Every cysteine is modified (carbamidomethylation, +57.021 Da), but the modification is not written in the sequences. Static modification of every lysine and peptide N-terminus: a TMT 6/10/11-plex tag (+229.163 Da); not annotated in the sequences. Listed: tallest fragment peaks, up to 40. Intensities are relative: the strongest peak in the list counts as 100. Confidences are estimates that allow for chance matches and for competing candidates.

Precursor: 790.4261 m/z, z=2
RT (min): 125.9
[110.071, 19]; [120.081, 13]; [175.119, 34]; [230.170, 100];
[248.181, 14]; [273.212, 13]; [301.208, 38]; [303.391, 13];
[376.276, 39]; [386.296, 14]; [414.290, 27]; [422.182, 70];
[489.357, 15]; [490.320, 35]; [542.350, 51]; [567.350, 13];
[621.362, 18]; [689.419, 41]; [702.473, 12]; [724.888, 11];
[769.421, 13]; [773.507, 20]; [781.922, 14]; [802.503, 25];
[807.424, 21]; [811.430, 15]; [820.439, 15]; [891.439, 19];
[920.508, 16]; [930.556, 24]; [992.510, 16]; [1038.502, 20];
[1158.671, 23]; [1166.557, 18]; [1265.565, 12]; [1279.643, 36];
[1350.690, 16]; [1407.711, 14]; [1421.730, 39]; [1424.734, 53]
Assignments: 120.08 (immonium F), 175.12 (y(1)), 230.17 (tag ion), 273.21 (a(1)), 301.21 (b(1)), 386.30 (a(2)), 414.29 (b(2)), 422.18 (y(3)), 542.35 (b(3)), 689.42 (b(4)), 781.92 (prec-NH3++), 802.50 (b(5)), 891.44 (y(7)), 930.56 (b(6)), 1038.50 (y(8)), 1158.67 (b(8)), 1166.56 (y(9)), 1279.64 (y(10))
Proposed sequence: ALQFLQIDSCR (prob. 99%)
Modified residues: only the fixed ones
Monoisotopic mass: 1578.8391 Da
Precursor error: -0.9 ppm
Explained intensity: 57%
Cleavages seen: 8 of 10
Protein match: L-fuconate dehydratase (ENOSF1, A0ABI7WES6)

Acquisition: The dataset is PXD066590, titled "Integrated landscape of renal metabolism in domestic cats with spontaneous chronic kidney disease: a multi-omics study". The specimen is from Felis catus. Experimental condition: material: kidney medulla. Digestion: trypsin. The experiment used Orbitrap Fusion Lumos as its mass spectrometer.